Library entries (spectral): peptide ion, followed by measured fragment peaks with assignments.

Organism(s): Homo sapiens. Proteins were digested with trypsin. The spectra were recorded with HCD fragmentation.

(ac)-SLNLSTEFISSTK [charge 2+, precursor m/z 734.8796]
102.055	10 "a1"
120.081	10 "immonium F"
129.102	18 "y1-H2O"
136.076	69
157.098	9
175.119	10
197.129	29
200.140	11
215.139	74 "a2"
225.124	28 "b2-H2O"
235.144	17
243.134	26 "b2"
263.139	13
320.161	61
339.166	25 "b3-H2O"
357.177	46 "b3"
419.228	13
422.224	20 "y4"
444.538	19
470.260	10 "b4"
525.264	10
535.305	9 "y5"
682.378	16 "y6"
702.377	21
789.412	44
790.429	11
811.419	11 "y7"
872.443	19
873.461	8
896.423	8
912.470	35 "y8"
936.445	47
963.478	10
985.527	31
999.500	100 "y9"
1049.532	50
1112.577	36 "y10"
1148.601	11
1209.597	11 "y11-NH3"
1226.625	65 "y11"
Certainty: near certain